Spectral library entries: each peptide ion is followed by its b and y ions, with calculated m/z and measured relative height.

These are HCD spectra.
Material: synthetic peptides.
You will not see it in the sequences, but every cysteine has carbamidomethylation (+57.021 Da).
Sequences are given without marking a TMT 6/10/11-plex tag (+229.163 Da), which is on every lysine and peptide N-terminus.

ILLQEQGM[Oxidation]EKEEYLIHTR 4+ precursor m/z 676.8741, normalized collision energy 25
207.116 5 y3++
276.167 10 y2
401.732 5 y6++
413.226 20 y3
456.338 30 b2
526.310 25 y4
565.298 5 y11+++
569.422 60 b3
584.305 15 y12+++
626.991 15 y13+++
639.394 20 y5
670.005 10 y14+++
697.481 50 b4
709.404 15 y9++
773.925 20 y10++
802.457 20 y6
810.443 5 b16+++
822.973 5 b10++
826.524 35 b5
847.443 20 y11++
875.953 100 y12++
887.495 5 b11++
931.500 20 y7
939.983 30 y13++
952.016 15 b12++
954.582 15 b6
1004.504 30 y14++
1011.604 5 b7
1033.548 10 b13++
1060.542 10 y8
1090.090 10 b14++

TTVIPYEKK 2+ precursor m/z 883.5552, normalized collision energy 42
331.218 31 b1
376.276 35 y1
432.266 89 b2
513.323 19 y4++
531.334 100 b3
561.850 11 y5++
644.418 39 b4
695.921 4 b8++
733.534 25 y2
862.576 11 y3
904.534 4 b6
1025.640 4 y4
1122.692 62 y5
1235.776 7 y6
1435.892 3 y8

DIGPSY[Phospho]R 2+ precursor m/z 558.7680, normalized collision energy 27
175.119 40 y1
345.197 100 b1
418.149 4 y2
458.281 52 b2
515.303 36 b3
602.233 16 y4
612.355 4 b4
659.255 53 y5
699.387 16 b5
772.339 59 y6
942.417 12 b6

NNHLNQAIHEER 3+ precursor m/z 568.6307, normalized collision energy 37
175.119 37 y1
285.635 19 y4++
298.161 86 b3++
304.162 46 y2
342.177 7 y5++
354.703 29 b4++
411.725 59 b5++
433.204 32 y3
458.256 88 b2
475.754 49 b6++
511.272 32 b7++
570.263 57 y4
595.315 100 b3
683.347 40 y5
708.399 14 b4
754.384 53 y6
765.387 12 b11++
882.443 34 y7
996.486 66 y8
1109.570 10 y9

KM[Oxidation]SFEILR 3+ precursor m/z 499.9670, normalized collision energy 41
175.119 100 y1
288.203 8 y2
294.218 9 b1++
367.735 2 b2++
401.287 24 y3
411.251 4 b3++
484.786 2 b4++
530.330 9 y4
549.307 21 b5++
587.428 1 b1
605.849 4 b6++
662.391 2 b7++
677.398 32 y5
764.430 18 y6